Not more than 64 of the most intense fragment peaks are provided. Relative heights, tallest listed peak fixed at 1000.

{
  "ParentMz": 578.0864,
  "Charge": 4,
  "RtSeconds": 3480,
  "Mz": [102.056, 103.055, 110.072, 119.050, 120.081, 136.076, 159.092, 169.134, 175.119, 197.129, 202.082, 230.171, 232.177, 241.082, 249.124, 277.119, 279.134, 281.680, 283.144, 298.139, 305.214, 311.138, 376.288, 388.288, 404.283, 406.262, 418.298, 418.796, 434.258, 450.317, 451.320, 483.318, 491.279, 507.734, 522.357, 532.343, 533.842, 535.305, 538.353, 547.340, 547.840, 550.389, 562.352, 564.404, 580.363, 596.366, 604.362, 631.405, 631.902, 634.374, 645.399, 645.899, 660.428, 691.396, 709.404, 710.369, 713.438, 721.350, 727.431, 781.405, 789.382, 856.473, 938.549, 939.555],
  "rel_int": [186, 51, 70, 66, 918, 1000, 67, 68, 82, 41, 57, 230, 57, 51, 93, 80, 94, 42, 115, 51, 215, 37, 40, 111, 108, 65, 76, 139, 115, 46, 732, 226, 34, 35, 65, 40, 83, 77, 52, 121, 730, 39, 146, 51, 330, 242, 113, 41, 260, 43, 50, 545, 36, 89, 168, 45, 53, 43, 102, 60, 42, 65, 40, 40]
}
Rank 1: (+304.21)-VK(+304.21)EEPVYFEEK(+304.21) - 0.99
PTMs: a TMTpro tag on the N-terminus, a TMTpro tag on K2 and a TMTpro tag on K11 | Elemental formula: C89[13C]21H172N16[15N]6O30 | Precursor mass error: +1.2 ppm | Explained intensity: 70% | Cleavages seen: 10 of 10 | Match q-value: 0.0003 | Measured neutral mass: 2308.316 Da | Order not shown by the fragments: none
Assignments: {"102.056": "imm E", "120.081": "imm F", "136.076": "imm Y", "169.134": "internal PV-CO", "197.129": "internal PV", "249.124": "internal FE-CO", "277.119": "internal FE", "281.680": "y2-H2O++", "283.144": "internal YF-CO", "305.214": "intact tag", "311.138": "internal YF", "376.288": "a1", "404.283": "b1", "418.796": "b2++", "451.320": "y1", "483.318": "b3++", "547.840": "b4++", "562.352": "y2-H2O", "580.363": "y2", "596.366": "b5++", "645.899": "b6++", "691.396": "y3-H2O", "709.404": "y3", "727.431": "b7++", "856.473": "y4"}

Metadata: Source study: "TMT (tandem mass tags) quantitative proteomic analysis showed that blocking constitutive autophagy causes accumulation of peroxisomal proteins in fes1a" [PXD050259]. The sample under study is from Arabidopsis thaliana. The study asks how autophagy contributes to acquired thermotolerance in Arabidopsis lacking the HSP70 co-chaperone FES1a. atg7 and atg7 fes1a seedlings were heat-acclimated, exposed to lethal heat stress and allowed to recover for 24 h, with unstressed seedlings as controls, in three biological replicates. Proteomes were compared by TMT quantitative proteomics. Sample conditions: material: seedlings; medium: MS solid medium. The protease here was trypsin. Fragment spectra were generated by HCD and measured on Q Exactive HF.